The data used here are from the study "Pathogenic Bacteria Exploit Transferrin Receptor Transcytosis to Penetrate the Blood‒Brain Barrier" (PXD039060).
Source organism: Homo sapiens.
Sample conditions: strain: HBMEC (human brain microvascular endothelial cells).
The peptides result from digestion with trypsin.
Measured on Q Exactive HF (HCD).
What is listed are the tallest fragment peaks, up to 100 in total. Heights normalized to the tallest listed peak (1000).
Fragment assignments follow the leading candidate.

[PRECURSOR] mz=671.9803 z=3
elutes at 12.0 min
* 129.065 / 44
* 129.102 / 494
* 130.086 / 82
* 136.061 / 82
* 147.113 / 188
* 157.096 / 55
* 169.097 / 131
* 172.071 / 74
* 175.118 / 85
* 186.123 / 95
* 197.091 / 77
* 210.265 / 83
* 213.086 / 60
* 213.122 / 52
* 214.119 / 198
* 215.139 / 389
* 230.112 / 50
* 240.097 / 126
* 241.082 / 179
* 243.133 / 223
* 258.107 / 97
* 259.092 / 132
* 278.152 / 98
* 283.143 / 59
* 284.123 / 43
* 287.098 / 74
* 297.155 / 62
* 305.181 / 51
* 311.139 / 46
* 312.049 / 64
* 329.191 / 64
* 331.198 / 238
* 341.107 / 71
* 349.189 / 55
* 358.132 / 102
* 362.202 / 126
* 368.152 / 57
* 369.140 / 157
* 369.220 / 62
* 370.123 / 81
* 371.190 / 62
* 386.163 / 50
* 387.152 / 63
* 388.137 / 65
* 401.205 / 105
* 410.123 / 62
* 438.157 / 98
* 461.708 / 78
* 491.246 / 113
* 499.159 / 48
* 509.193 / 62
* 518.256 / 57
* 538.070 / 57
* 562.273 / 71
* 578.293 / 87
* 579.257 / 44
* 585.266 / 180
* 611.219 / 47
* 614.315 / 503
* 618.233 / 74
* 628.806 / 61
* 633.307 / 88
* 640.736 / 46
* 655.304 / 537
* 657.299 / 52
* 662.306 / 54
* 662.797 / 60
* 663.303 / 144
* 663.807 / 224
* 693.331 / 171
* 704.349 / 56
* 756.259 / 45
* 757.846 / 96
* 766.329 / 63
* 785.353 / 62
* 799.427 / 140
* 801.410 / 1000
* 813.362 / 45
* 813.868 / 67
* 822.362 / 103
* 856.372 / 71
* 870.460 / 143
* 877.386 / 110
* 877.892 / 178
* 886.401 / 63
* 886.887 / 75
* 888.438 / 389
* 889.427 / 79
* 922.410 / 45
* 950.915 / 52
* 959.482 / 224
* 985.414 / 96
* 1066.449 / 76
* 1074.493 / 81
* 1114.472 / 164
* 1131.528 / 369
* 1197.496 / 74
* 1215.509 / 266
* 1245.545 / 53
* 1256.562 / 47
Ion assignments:
y1: 147.113
y3: 331.198
y6: 614.315
y8: 799.427
y9: 870.460
y12²⁺: 628.806
y13²⁺: 693.331
y14²⁺: 757.846
y15²⁺: 822.362
y16²⁺: 886.401
y17²⁺: 950.915
b2: 243.133
b3: 371.190
b10: 1215.509
y1-H2O: 129.102
y1-NH3: 130.086
y3-H2O²⁺: 157.096
y10-NH3²⁺: 491.246
y15-H2O²⁺: 813.362
y15-NH3²⁺: 813.868
y16-H2O²⁺: 877.386
y16-NH3²⁺: 877.892
b10-H2O: 1197.496
a2: 215.139
int(PGE): 284.123
int(EQE-H2O): 369.140
int(EQAG): 386.163
int(EQE): 387.152
Possible identities:
1) LEQEEEEEQAGKPGEPSK	0.99
Chemical formula: C83H132N22O36; Theoretical neutral mass: 2012.9175 Da; Precursor mass error: +0.8 ppm; Share of listed intensity explained: 35%; Bond coverage: 11 of 17; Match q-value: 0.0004; Taxon: Homo sapiens; Measured neutral mass: 2012.919 Da; Cleavage: one end was not made by the enzyme; Order not fixed by the main ion series: E7-Q9, G11-K12, P13-E15, P16-S17